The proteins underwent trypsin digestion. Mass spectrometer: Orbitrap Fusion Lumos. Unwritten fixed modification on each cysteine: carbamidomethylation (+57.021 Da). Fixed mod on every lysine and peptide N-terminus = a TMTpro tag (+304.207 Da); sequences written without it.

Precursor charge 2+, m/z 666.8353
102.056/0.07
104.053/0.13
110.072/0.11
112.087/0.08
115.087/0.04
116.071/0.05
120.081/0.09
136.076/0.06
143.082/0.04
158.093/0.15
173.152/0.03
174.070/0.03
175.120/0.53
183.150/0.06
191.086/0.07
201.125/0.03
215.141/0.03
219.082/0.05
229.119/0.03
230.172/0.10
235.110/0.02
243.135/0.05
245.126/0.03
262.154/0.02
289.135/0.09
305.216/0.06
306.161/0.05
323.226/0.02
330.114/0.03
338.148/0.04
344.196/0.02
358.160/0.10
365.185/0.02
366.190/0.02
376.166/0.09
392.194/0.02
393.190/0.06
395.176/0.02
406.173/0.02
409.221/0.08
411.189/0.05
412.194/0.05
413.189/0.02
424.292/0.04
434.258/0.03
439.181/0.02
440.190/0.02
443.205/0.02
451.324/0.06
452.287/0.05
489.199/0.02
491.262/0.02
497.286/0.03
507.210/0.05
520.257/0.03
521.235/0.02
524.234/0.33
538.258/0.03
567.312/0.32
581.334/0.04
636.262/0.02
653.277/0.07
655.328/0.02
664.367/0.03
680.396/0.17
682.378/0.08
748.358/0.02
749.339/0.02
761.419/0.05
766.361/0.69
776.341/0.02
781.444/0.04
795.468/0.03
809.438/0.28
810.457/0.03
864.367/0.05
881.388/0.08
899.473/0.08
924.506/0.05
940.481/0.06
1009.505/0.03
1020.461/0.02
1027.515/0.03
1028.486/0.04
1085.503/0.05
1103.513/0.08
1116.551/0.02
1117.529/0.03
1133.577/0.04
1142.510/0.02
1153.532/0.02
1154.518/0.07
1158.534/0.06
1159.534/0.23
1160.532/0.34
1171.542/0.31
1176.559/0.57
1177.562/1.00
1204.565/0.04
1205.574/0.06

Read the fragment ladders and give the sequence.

Precursor record: m/z 666.8353 | charge 2+ | neutral mass 1331.656 Da.

Start at 19.018 (water plus a proton) and follow the y series from the C-terminus:
y1 175.120: +156.102 = R
y2 306.161: +131.041 = M
y3 393.190: +87.029 = S
y4 524.234: +131.044 = M
y5 653.277: +129.043 = E
y6 766.361: +113.084 = L/I
y7 881.388: +115.027 = D
Taking the last y ion from MH+ leaves 451.28 = F with the terminal +304.21

b series (read from the N-terminus; start 1.007, a proton):
b1 452.287: +451.280 = F with the terminal +304.21
b2 567.312: +115.025 = D
b3 680.396: +113.084 = L/I
b4 809.438: +129.042 = E
b5 940.481: +131.043 = M
b6 1027.515: +87.034 = S
The last b ion falls 287.14 short of MH+ minus water, which corresponds to perhaps M + R, or T + W (order unknown)

So the match is FDIEMSMR, and its mass works out to 1331.654 Da. Note that the steps do not separate L from I.

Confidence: almost certain
Ion assignments:
- 175.120: y_1
- 306.161: y_2
- 393.190: y_3
- 524.234: y_4
- 653.277: y_5
- 766.361: y_6
- 881.388: y_7
- 452.287: b_1
- 567.312: b_2
- 680.396: b_3
- 809.438: b_4
- 940.481: b_5
- 1027.515: b_6
- 158.093: y_1-NH3
- 289.135: y_2-NH3
- 376.166: y_3-NH3
- 507.210: y_4-NH3
- 748.358: y_6-H2O
- 749.339: y_6-NH3
- 864.367: y_7-NH3
- 1009.505: b_6-H2O
- 424.292: a_1
- 781.444: a_4
- 191.086: MS-CO internal
- 201.125: DI-CO internal
- 215.141: IE-CO internal
- 219.082: MS internal
- 229.119: DI internal
- 243.135: IE internal
- 358.160: DIE internal
- 102.056: Imm-E
- 104.053: Imm-M
- 112.087: Imm-R-NH3
- 120.081: Imm-F
- 305.216: tag ion